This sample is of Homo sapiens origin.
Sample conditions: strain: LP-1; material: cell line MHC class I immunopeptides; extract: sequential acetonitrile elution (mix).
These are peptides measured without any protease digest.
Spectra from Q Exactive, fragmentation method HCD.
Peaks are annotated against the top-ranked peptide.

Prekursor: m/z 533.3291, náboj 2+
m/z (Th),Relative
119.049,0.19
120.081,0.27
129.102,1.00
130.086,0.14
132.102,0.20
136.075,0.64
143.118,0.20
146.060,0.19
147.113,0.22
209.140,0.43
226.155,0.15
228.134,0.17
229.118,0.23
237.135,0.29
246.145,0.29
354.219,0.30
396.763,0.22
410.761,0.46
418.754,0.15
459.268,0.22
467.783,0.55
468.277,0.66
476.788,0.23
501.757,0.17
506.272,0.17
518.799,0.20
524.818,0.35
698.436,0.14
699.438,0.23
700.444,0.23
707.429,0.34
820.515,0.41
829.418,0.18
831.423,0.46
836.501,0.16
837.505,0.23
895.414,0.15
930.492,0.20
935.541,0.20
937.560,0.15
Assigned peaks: 132.102 y1 +L, 246.145 y2 +N, 836.501 y7, 418.754 y7^2+, 937.560 y8 +T, 707.429 b6, 354.219 b6^2+, 820.515 b7 +L, 410.761 b7^2+, 467.783 b8^2+ +N, 228.134 y2-18, 229.118 y2-17, 459.268 b8-17^2+, 524.818 p-17^2+
Sequence: KTRHLALNL [0.98]
PTMs: none; Intensity explained: 35%; Bonds covered: 5 of 8; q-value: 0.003; Protein: Structural maintenance of chromosomes protein 1A (SMC1A, Q14683); Protein positions: 723-731; Organism: Homo sapiens; Observed mass: 1064.644 Da; Residues the ladder does not order: R3-A6